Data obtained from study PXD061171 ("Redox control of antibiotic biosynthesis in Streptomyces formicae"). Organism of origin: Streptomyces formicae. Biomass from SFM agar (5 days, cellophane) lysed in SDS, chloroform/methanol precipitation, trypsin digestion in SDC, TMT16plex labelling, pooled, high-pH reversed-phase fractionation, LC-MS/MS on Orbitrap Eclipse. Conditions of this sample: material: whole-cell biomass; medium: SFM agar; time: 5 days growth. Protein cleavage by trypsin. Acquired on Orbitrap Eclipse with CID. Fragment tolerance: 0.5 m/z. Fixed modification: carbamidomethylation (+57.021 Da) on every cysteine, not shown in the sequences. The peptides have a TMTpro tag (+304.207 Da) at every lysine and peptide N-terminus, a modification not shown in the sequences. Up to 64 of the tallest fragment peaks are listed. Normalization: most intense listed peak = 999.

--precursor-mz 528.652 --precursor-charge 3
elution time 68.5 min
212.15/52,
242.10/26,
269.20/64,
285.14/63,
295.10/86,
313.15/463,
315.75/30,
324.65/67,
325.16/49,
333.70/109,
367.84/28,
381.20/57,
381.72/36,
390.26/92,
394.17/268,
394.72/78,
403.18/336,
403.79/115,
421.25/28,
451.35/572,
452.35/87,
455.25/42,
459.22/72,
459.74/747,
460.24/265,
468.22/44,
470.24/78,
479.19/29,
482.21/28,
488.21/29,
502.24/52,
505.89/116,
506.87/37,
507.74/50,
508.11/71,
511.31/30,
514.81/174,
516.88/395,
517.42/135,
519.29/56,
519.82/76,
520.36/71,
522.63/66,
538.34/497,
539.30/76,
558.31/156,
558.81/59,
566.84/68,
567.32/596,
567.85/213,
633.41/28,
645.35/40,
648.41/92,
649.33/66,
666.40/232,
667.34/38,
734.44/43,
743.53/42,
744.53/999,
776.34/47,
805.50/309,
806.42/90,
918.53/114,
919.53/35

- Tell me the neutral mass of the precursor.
  1582.934 Da, calculated as (m/z − 1.00728) × 3.

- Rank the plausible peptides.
  AAWTALQSK (0.99)

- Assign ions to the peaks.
  m/z 333.70: y3^2
m/z 367.84: b4^2
m/z 390.26: y4^2
m/z 394.17: b5-18^2
m/z 403.18: b5^2
m/z 451.35: y1
m/z 452.35: y1 iso1
m/z 459.74: b6^2
m/z 514.81: b7-18^2
m/z 520.36: y2-18
m/z 538.34: y2
m/z 539.30: y2 iso1
m/z 558.31: b8-18^2
m/z 567.32: b8^2
m/z 633.41: b3
m/z 648.41: y3-18
m/z 666.40: y3
m/z 667.34: y3 iso1
m/z 734.44: b4
m/z 805.50: b5
m/z 806.42: b5 iso1
m/z 918.53: b6
m/z 919.53: b6 iso1

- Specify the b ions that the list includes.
  b3, b4, b5, b6 and b8.